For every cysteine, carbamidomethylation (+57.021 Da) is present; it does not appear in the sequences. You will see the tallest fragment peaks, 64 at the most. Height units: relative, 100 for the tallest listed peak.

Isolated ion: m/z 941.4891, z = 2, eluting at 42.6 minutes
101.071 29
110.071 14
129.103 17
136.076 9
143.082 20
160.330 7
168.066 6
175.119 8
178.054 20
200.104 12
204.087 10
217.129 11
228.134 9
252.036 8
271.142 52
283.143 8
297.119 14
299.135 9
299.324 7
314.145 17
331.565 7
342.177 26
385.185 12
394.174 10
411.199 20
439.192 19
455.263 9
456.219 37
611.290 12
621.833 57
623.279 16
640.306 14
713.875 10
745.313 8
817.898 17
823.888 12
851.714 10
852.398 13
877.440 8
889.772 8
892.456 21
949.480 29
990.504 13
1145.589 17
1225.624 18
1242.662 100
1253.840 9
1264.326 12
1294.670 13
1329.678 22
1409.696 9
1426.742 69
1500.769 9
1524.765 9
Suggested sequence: AAQANPSPPVGPALGQHGVN (near certain)
Monoisotopic mass: 1880.9493 Da
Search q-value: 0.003
Neutral mass: 1880.964 Da
Peak annotations:
101.071  imm Q
110.071  imm H
143.082  b2
200.104  AQ internal
271.142  b3
299.135  NPS internal
314.145  QAN internal
342.177  b4
385.185  AQAN internal
411.199  QANP internal
439.192  b5-17
456.219  b5
611.290  y6
621.833  y13^2
623.279  b7-17
640.306  b7
713.875  y15^2
892.456  y9
949.480  y10
990.504  b11
1145.589  y12
1225.624  y13-17
1242.662  y13
1329.678  y14
1409.696  y15-17
1426.742  y15

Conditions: Peptides were produced with trypsin as the protease. Measured on Q Exactive (HCD).